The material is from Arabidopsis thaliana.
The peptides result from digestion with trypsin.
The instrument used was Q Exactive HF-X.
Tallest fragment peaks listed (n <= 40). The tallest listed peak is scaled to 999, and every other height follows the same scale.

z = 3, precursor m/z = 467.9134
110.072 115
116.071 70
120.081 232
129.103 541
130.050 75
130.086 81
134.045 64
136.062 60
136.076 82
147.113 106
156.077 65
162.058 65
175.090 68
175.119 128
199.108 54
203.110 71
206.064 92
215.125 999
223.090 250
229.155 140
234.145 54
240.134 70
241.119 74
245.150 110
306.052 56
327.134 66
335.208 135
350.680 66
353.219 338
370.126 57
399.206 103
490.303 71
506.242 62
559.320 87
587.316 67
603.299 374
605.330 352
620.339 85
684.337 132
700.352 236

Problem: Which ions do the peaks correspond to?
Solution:
ion	m/z
y1	147.113
y4	506.242
y5	603.299
y6	700.352
y6++	350.680
y7++	399.206
b4	490.303
b5	605.330
y1-H2O	129.103
y1-NH3	130.086
b5-H2O	587.316
immonium F	120.081

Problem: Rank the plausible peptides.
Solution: KTFIDPPPTEEK
Probability correct: 99%
Other contenders: -

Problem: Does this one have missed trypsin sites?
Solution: 1, on the C-terminal side of K1.

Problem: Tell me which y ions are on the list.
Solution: y1, y4, y5, y6 and y7.

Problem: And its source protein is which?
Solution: Cytochrome b-c1 complex subunit 10, mitochondrial (UCRY, Q94K78), residues 46 to 57; the same sequence is also encoded elsewhere (other genes: 1).

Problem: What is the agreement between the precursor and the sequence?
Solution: Theory gives m/z 467.9135; the error is then -0.3 ppm.